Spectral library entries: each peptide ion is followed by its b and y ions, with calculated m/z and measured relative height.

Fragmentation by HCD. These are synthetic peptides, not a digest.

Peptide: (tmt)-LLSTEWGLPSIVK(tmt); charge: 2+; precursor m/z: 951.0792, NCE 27
{343.254, 36} b1
{376.276, 60} y1
{456.338, 37} b2
{475.344, 26} y2
{543.370, 18} b3
{588.428, 5} y3
{644.418, 10} b4
{675.460, 3} y4
{772.513, 100} y5
{885.597, 9} y6
{959.540, 24} b6
{1016.561, 17} b7
{1128.698, 15} y8
{1129.646, 48} b8
{1257.740, 4} y9
{1313.730, 2} b10
{1358.788, 3} y10
{1426.814, 2} b11
{1445.820, 5} y11
{1525.883, 4} b12
{1558.904, 3} y12

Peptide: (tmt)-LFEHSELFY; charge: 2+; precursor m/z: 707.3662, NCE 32
{182.081, 1} y1
{329.150, 7} y2
{343.254, 1} b1
{378.716, 17} b4++
{422.232, 21} b5++
{486.753, 100} b6++
{490.323, 2} b2
{543.295, 53} b7++
{616.829, 9} b8++
{619.365, 17} b3
{756.424, 12} b4
{843.456, 4} b5
{972.499, 12} b6
{1085.583, 6} b7

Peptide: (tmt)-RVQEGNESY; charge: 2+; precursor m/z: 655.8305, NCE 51
{182.081, 100} y1
{269.113, 25} y2
{371.724, 19} b4++
{386.271, 35} b1
{400.235, 23} b5++
{457.256, 24} b6++
{485.340, 66} b2
{613.398, 8} b3
{742.441, 22} b4
{799.462, 20} b5
{913.505, 23} b6

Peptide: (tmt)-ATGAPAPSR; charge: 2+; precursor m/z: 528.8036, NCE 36
{175.119, 67} y1
{301.207, 25} b1
{359.204, 18} y3
{402.255, 10} b2
{459.276, 20} b3
{527.294, 26} y5
{530.314, 100} b4
{598.331, 5} y6
{627.366, 10} b5
{655.352, 23} y7
{698.403, 100} b6
{756.400, 47} y8
{882.488, 27} b8